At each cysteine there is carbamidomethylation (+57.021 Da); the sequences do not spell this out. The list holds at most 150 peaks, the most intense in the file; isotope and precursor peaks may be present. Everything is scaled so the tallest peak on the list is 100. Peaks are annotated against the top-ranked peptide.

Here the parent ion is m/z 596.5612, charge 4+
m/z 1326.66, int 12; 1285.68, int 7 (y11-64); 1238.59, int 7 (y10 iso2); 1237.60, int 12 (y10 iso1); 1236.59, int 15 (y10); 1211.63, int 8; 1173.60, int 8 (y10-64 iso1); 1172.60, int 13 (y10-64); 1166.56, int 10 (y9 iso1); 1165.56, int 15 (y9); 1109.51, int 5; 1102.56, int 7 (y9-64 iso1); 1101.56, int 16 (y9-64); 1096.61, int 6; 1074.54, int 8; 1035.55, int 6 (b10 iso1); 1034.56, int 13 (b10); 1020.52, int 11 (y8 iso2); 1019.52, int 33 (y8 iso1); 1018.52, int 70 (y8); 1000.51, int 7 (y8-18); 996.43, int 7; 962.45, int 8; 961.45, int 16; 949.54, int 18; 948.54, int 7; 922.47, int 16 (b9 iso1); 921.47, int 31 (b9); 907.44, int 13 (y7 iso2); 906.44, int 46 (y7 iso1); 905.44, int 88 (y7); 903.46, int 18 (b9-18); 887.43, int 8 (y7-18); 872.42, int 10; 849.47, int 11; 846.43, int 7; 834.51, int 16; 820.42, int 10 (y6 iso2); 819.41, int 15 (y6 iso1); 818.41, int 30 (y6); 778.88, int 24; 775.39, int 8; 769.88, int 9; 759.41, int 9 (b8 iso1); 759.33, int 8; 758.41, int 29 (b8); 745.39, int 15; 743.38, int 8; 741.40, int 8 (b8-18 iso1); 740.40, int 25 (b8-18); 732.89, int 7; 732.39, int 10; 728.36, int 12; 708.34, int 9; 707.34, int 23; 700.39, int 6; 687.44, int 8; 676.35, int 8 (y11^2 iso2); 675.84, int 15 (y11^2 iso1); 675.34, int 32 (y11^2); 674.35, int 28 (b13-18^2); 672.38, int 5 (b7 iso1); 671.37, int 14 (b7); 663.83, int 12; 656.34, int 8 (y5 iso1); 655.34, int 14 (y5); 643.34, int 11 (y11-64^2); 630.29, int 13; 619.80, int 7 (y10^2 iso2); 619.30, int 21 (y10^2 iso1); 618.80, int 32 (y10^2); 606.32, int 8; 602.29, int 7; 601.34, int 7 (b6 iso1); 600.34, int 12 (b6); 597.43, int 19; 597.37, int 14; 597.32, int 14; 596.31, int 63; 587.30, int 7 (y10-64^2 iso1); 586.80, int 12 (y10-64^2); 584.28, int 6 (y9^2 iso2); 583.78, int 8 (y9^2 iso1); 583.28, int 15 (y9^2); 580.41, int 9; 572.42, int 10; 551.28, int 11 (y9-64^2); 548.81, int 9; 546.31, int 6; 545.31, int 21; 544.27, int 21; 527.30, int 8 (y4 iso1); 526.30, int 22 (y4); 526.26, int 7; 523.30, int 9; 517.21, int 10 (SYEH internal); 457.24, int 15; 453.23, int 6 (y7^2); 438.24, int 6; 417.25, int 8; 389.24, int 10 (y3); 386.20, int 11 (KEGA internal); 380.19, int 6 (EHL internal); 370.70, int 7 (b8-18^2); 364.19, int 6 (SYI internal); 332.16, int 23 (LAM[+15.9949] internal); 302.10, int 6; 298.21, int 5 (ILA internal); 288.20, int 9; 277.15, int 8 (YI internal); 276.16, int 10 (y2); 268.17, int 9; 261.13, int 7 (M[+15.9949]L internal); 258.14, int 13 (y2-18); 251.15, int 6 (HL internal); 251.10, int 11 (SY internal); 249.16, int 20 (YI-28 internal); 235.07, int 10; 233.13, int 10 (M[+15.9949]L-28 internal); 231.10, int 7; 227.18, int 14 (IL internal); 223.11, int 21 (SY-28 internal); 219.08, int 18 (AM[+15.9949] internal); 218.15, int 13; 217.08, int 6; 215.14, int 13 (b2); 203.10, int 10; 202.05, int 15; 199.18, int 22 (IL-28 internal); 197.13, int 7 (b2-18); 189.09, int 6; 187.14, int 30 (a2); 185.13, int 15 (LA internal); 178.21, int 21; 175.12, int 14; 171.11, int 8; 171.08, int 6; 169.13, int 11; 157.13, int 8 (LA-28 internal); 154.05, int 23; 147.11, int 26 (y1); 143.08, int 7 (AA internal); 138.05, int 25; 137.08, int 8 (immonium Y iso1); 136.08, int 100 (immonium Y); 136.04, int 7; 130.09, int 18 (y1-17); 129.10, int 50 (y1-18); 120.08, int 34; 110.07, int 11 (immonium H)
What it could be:
1) TLKEGAASYILAM[+15.9949]LSYEHLEK | 99%
PTMs: oxidation on M13 | Molecular formula: C107H171N25O34S | Monoisotopic mass: 2382.2141 Da | Mass error: +0.7 ppm | Matched intensity: 64% | Bonds covered: 16 of 20 | Precursor neutral mass: 2382.216 Da | Order taken from the database: T1-L2, K3-A6

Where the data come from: Source species: Borreliella burgdorferi. Sample details: run type: fraction series; strain: B31-5A4; extract: total proteome, high pH reversed-phase fractionation; fraction: fraction 13.